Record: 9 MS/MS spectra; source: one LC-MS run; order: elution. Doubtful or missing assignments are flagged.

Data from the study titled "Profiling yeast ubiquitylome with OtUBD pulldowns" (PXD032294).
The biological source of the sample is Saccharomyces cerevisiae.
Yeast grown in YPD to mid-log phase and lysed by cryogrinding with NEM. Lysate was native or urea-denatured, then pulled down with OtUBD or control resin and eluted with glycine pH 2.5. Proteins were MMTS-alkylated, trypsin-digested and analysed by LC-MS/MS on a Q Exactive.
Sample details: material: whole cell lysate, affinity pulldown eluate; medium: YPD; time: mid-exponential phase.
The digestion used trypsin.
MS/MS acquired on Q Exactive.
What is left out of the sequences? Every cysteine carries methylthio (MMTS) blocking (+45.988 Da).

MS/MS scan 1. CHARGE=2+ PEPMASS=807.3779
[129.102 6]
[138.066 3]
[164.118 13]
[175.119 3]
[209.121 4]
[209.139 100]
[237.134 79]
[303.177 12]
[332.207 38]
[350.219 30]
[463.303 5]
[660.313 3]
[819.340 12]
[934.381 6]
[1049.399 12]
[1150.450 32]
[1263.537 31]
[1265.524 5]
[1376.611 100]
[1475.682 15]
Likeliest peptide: HVIITDDEEEEQR as its M+1 isotope
Reliability: secure, 99%
Explained intensity: 93%; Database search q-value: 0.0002; From protein: RING finger protein PSH1 (PSH1, Q12161); Observed mass: 1612.741 Da (M+1 peak)
Assignments: y1 at 175.119, a2 at 209.139, b2 at 237.134, y2 at 303.177, b3-18 at 332.207, b3 at 350.219, b4 at 463.303, y6 at 819.340, y7 at 934.381, y8 at 1049.399, y9 at 1150.450, y10 at 1263.537, y11 at 1376.611, y12 at 1475.682

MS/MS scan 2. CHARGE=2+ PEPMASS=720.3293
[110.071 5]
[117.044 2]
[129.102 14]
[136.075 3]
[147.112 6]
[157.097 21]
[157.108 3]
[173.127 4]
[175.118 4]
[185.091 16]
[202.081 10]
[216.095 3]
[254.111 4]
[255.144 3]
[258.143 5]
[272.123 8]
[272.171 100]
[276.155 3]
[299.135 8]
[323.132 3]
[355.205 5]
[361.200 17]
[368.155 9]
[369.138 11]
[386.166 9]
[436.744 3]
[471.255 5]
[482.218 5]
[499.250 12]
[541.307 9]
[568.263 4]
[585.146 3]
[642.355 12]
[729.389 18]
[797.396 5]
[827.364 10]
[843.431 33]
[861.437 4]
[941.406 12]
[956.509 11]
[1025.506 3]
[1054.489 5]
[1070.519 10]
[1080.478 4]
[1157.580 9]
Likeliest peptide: SPSNLNSTSVT(+79.97)PR
Reliability: probable, 85%
Runners-up: SPSNLNSTS(+79.97)VTPR, outside chance, 10%
The peaks do not settle the modification site.
Explained intensity: 78%; From protein: Tricalbin-3 (TCB3, Q03640); Observed mass: 1438.644 Da
Assignments, assuming the first: a2 at 157.097, y1-18 at 157.108, y1 at 175.118, b2 at 185.091, internal SN at 202.081, b3-18 at 254.111, y2-17 at 255.144, b3 at 272.123, y2 at 272.171, internal PSN at 299.135, y3-98 at 355.205, b4-18 at 368.155, b4-17 at 369.138, b4 at 386.166, a5 at 471.255, b5-17 at 482.218, b5 at 499.250, y5-98 at 541.307, y6-98 at 642.355, y7-98 at 729.389, y7 at 827.364, y8-98 at 843.431, y8 at 941.406, y9-98 at 956.509, y9 at 1054.489, y11-98 at 1157.580

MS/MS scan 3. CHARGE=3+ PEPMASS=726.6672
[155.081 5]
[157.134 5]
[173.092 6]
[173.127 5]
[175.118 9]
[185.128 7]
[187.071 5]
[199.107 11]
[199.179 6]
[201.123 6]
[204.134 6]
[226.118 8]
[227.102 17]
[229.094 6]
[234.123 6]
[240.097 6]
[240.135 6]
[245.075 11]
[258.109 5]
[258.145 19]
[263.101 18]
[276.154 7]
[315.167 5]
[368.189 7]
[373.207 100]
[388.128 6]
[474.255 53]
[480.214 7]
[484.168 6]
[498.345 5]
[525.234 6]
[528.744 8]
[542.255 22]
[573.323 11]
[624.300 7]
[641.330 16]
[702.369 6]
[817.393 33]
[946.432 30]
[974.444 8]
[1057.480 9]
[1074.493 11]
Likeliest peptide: IANNEVFDAEQEDEVTPEK as its M+1 isotope
Reliability: secure, 99%
Explained intensity: 82%; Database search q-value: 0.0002; From protein: OTU domain-containing protein 2 (OTU2, P38747); Observed mass: 2176.980 Da (M+1 peak)
Assignments: a2 at 157.134, internal VT-28 at 173.127, b2 at 185.128, internal DA at 187.071, internal TP at 199.107, internal VT at 201.123, internal PE at 227.102, internal NN at 229.094, internal EQ-18 at 240.097, internal ED at 245.075, internal EQ at 258.109, y2-18 at 258.145, internal FD at 263.101, y2 at 276.154, y3 at 373.207, y4 at 474.255, b5-17 at 525.234, y9-18^2 at 528.744, b5 at 542.255, y5 at 573.323, b6-17 at 624.300, b6 at 641.330, y6 at 702.369, y7 at 817.393, y8 at 946.432, b9 at 974.444, y9 at 1074.493

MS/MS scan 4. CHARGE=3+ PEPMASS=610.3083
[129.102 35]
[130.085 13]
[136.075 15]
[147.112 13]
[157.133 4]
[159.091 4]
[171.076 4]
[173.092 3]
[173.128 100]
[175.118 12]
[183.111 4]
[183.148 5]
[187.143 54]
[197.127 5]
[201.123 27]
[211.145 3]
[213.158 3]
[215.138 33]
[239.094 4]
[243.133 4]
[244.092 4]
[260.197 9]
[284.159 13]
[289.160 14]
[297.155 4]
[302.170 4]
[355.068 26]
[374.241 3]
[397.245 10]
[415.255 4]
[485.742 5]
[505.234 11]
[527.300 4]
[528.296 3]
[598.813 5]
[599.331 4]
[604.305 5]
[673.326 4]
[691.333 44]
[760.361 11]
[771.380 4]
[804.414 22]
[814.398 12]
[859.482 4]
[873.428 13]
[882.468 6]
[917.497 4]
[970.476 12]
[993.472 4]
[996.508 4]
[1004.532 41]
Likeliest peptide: SLSTQDSLNHELENLK as its M+1 isotope
Reliability: probable, 90%
Explained intensity: 39%; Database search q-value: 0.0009; From protein: DNA repair protein RAD50 (RAD50, P12753); Observed mass: 1827.903 Da (M+1 peak)
Assignments: y1-18 at 129.102, y1-17 at 130.085, y1 at 147.112, a2 at 173.128, b2-18 at 183.111, b2 at 201.123, y2 at 260.197, internal LST-18 at 284.159, internal LST at 302.170, y3 at 374.241, y10^2 at 598.813, y5-17 at 599.331, precursor-17^3 at 604.305, y14^2 at 814.398, y7 at 882.468, y8 at 996.508

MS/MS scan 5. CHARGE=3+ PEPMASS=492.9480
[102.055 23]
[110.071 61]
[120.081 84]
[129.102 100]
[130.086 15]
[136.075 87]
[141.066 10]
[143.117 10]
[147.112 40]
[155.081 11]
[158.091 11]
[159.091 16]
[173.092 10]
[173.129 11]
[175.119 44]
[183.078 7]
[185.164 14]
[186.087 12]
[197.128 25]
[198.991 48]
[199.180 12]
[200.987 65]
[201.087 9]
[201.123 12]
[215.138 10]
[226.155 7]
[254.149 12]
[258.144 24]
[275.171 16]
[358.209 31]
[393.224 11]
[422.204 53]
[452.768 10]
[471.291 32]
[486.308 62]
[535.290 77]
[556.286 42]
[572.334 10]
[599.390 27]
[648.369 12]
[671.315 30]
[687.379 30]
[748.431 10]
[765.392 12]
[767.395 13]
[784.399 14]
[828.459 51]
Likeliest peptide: KPFIINDLIM(+15.99)QK as its M+1 isotope
Reliability: secure, 99%
Explained intensity: 47%; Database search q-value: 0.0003; From protein: Inositol hexakisphosphate and diphosphoinositol-pentakisphosphate kinase (VIP1, Q06685); Observed mass: 1475.822 Da (M+1 peak)
Assignments: F immonium at 120.081, y1-18 at 129.102, y1-17 at 130.086, y1 at 147.112, b2 at 226.155, y2-17 at 258.144, y2 at 275.171, y3-64 at 358.209, y3 at 422.204, y4-64 at 471.291, b4 at 486.308, y4 at 535.290, b5 at 599.390, y5 at 648.369, b7 at 828.459

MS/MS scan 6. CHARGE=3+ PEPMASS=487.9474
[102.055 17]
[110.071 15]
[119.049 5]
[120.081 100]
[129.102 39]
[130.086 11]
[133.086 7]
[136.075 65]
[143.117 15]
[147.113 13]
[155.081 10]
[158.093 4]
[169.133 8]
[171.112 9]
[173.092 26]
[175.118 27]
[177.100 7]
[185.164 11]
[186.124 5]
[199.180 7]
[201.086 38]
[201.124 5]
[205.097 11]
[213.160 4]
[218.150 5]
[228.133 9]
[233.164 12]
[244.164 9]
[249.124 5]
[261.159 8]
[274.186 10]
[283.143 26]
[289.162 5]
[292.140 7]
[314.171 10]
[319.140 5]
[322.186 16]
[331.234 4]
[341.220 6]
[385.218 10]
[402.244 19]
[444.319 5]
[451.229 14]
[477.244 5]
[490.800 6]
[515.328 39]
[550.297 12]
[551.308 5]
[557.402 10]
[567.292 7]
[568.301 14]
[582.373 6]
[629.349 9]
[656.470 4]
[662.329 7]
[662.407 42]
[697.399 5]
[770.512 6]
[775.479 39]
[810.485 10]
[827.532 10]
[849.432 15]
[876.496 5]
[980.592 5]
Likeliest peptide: YFGLGLLDHAVKK as its M+1 isotope
Reliability: favoured, 80%
Observed mass: 1460.820 Da (M+1 peak)
Assignments: H immonium at 110.071, F immonium at 120.081, y1-18 at 129.102, y1-17 at 130.086, Y immonium at 136.075, y1 at 147.113, internal GLG at 228.133, a2 at 283.143, internal GLGL at 341.220, y9^2 at 490.800, y5 at 582.373, y6 at 697.399, y7 at 810.485, y9 at 980.592

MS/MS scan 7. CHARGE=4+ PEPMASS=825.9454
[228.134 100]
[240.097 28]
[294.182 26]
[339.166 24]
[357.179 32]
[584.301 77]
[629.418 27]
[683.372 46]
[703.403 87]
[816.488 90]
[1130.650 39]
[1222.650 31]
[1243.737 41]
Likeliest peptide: NIEQVVLTNIGNVNDYGNVINTVISNINKK as its M+1 isotope
Reliability: favoured, 80%
Observed mass: 3299.752 Da (M+1 peak)
Assignments: b2 at 228.134, b3-18 at 339.166, b3 at 357.179, b5 at 584.301, b6 at 683.372, y6 at 703.403, y7 at 816.488, y10 at 1130.650, y11 at 1243.737

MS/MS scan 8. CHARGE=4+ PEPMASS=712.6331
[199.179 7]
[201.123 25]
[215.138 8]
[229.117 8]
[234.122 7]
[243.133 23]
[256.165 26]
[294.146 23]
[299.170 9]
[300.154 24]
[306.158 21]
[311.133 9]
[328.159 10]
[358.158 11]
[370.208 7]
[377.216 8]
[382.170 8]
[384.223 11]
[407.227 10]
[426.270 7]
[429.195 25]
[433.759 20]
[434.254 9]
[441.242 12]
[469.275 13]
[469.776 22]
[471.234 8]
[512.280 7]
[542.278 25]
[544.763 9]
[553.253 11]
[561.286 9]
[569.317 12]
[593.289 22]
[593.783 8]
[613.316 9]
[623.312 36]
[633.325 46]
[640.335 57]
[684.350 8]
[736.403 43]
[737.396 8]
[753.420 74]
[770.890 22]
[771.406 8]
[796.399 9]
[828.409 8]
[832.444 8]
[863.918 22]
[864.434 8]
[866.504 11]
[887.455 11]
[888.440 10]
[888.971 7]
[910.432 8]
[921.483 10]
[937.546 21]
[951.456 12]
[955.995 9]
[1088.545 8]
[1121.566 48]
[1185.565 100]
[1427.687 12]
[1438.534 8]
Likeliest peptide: IANAAAQLIAAIADIELPHGAW(+3.99)PELM(+15.99)K
Reliability: probable, 85%
Explained intensity: 73%; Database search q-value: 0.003; From protein: Importin subunit beta-1 (KAP95, Q06142); Observed mass: 2846.503 Da
Assignments: internal DI-28 at 201.123, internal IE-28 at 215.138, internal DI at 229.117, internal IE at 243.133, internal IAA at 256.165, y2 at 294.146, b3 at 299.170, internal IAD at 300.154, internal ANAA at 328.159, internal DIE at 358.158, b4 at 370.208, internal AAQL at 384.223, y3 at 407.227, internal AQLI at 426.270, internal ADIE at 429.195, b5 at 441.242, b6 at 512.280, y9^2 at 544.763, y10-64^2 at 561.286, y10^2 at 593.289, b7-17 at 623.312, y5 at 633.325, b7 at 640.335, b8-17 at 736.403, b8 at 753.420, y13^2 at 770.890, y14^2 at 828.409, y15^2 at 863.918, b9 at 866.504, y8-64 at 887.455, b10 at 937.546, y8 at 951.456, y17^2 at 955.995, y10-64 at 1121.566, y10 at 1185.565, y12 at 1427.687

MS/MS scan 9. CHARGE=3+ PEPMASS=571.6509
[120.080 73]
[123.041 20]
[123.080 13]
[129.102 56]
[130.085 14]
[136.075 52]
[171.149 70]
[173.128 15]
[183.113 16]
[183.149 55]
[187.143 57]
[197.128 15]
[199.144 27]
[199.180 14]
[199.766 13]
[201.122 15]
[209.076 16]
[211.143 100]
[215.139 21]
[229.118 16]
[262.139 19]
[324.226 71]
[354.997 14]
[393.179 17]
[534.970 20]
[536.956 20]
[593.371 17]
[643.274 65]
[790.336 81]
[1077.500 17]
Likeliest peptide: VVPLIISSIFSYMDK as its M+1 isotope
Reliability: probable, 90%
Explained intensity: 75%; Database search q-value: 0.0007; From protein: Rho-GTPase-activating protein RGD2 (RGD2, P43556); Observed mass: 1711.931 Da (M+1 peak)
Assignments: F immonium at 120.080, y1-18 at 129.102, y1-17 at 130.085, Y immonium at 136.075, a2 at 171.149, internal IS-28 at 173.128, internal IS-18 at 183.113, internal PL-28 at 183.149, internal VP at 197.128, b2 at 199.144, internal IS at 201.122, internal PL at 211.143, y2 at 262.139, internal PLI at 324.226, y3 at 393.179, y5 at 643.274, y6 at 790.336